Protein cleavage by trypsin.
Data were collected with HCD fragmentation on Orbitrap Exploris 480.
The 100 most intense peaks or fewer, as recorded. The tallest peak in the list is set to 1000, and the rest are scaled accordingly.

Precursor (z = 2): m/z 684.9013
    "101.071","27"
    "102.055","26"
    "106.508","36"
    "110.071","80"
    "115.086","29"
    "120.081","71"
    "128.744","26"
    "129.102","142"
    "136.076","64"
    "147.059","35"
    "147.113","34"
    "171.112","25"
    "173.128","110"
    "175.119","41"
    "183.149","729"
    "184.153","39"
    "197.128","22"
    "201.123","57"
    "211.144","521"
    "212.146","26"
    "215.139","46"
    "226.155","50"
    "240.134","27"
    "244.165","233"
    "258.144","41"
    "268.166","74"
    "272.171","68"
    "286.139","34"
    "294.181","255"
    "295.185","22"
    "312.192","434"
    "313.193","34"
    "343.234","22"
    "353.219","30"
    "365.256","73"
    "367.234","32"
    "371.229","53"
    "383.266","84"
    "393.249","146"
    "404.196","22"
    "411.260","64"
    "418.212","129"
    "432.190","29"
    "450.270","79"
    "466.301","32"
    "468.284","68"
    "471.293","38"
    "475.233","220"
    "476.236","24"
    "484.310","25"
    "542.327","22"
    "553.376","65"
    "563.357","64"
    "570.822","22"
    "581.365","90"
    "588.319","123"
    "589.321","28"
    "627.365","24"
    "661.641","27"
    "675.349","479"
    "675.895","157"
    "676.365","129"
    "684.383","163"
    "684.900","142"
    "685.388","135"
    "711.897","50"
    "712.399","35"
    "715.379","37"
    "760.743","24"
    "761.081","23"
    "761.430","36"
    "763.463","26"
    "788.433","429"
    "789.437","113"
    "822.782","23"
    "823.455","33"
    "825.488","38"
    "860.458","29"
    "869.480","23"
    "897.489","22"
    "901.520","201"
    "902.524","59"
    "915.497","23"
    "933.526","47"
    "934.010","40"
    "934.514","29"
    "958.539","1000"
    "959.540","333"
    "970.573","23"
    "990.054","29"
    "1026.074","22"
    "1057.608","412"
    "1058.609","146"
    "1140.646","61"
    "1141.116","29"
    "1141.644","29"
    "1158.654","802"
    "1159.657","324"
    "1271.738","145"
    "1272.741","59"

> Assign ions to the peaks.
129.102: y1-H2O; 147.113: y1; 171.112: internal GL; 173.128: internal TV-CO; 183.149: a2; 184.153: a2 isotope; 197.128: internal LT-H2O; 201.123: internal TV; 211.144: b2; 212.146: b2 isotope; 215.139: internal LT; 226.155: y2-H2O; 240.134: internal TVG-H2O; 244.165: y2; 258.144: internal TVG; 294.181: b3-H2O; 295.185: b3-H2O isotope; 312.192: b3; 313.193: b3 isotope; 371.229: internal LTVG; 383.266: a4; 393.249: b4-H2O; 411.260: b4; 418.212: y3; 432.190: internal SLGC[+71.0371]; 450.270: b5-H2O; 468.284: b5; 475.233: y4; 476.236: y4 isotope; 563.357: b6-H2O; 570.822: y11-H2O++; 581.365: b6; 588.319: y5; 589.321: y5 isotope; 627.365: y12-H2O++; 675.349: y6; 675.895: parent-H2O++; 684.900: parent++; 763.463: b8-H2O; 788.433: y7; 789.437: y7 isotope; 901.520: y8; 902.524: y8 isotope; 958.539: y9; 959.540: y9 isotope; 1057.608: y10; 1058.609: y10 isotope; 1140.646: y11-H2O; 1141.644: y11-H2O isotope; 1158.654: y11; 1159.657: y11 isotope; 1271.738: y12; 1272.741: y12 isotope

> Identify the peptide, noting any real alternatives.
PLTVGLISLGC[+71.0371]PK
Probability: 90%
Alternatives: none close

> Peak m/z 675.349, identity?
m/z 675.349 corresponds to y6, i.e. the last 6 residues (SLGCPK), charge 1+.

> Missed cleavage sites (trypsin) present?
It has none.

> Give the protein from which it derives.
Ribosomal protein uS12 methylthiotransferase RimO (rimO, B2ULZ9), residues 2 to 14.

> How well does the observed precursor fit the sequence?
Calculation gives m/z 684.8996, hence an error of +2.5 ppm.